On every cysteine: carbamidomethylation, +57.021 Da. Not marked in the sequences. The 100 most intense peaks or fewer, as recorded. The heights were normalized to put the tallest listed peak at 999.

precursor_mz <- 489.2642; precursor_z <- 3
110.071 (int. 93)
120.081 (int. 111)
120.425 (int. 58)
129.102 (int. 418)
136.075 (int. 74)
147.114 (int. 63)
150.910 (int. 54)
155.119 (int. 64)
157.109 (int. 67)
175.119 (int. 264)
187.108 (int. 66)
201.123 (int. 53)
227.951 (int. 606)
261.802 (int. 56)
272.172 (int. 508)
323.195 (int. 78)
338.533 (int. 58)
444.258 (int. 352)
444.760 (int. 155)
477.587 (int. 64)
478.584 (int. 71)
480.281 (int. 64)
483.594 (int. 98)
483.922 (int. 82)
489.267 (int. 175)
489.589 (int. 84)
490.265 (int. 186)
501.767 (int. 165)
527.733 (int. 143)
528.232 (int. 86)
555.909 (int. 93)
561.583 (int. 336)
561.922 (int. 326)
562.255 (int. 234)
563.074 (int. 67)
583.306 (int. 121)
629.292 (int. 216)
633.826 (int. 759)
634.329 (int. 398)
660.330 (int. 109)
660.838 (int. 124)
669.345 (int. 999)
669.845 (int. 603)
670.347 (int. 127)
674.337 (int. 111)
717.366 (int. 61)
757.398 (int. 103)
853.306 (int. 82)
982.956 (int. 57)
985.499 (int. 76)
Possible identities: {"KATYDIEVNTRR": "99%"}
Calculated mass: 1464.7685 Da | Intensity explained: 50% | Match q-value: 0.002 | Observed mass: 1464.771 Da
What each peak is: 175.119 -> y1; 323.195 -> y5 2+; 444.258 -> y7 2+; 501.767 -> y8 2+; 583.306 -> y9 2+; 633.826 -> y10 2+; 669.345 -> y11 2+; 157.109 -> y1-H2O; 757.398 -> y6-NH3; 985.499 -> y8-NH3; 660.838 -> y11-NH3 2+; 483.594 -> precursor-NH3 3+; 489.267 -> precursor 3+; 136.075 -> immonium Y; 444.760 -> y7 2+ isotope; 634.329 -> y10 2+ isotope; 669.845 -> y11 2+ isotope; 670.347 -> y11 2+ 2nd isotope

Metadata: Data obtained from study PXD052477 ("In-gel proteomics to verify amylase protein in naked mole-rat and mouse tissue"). The study's record names Mus musculus and Heterocephalus glaber. Experimental condition: extract: in-gel tryptic digest. Protease used: trypsin. Spectra were acquired by HCD fragmentation; the instrument was Orbitrap Exploris 480.